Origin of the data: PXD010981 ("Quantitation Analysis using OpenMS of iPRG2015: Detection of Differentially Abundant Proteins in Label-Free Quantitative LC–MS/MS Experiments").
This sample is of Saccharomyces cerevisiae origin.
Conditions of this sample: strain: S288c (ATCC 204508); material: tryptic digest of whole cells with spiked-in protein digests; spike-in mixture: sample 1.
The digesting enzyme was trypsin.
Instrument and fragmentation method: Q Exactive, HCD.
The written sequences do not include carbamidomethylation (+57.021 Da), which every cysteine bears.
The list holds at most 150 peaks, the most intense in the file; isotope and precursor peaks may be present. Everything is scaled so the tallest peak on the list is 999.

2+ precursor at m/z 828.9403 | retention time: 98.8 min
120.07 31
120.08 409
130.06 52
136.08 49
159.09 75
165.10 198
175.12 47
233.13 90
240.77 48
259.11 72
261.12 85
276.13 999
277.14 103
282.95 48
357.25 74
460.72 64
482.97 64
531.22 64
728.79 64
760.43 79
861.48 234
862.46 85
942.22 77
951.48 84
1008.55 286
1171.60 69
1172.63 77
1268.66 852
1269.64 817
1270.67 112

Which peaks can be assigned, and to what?
y1 +R = 175.12; y7 = 760.43; y8 +T = 861.48; y9 +F = 1008.55; y10 +Y = 1171.60; y11 +P = 1268.66; b2 +FQ = 276.13; b2-NH3 = 259.11; internal-PY-CO = 233.13; internal-PY = 261.12; imm F = 120.08; imm Y = 136.08; b2 13C = 277.14

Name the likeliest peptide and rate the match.
FQIPYFTTSGIQVR [99%]

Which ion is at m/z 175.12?
Identity of m/z 175.12: y1 - the last residue (R), charge 1+.

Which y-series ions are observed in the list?
y1, y7, y8, y9, y10 and y11.

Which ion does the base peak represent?
The signal at m/z 276.13 corresponds to b2, namely the first 2 residues (FQ), charge 1+.

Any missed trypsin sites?
Missed sites: 0.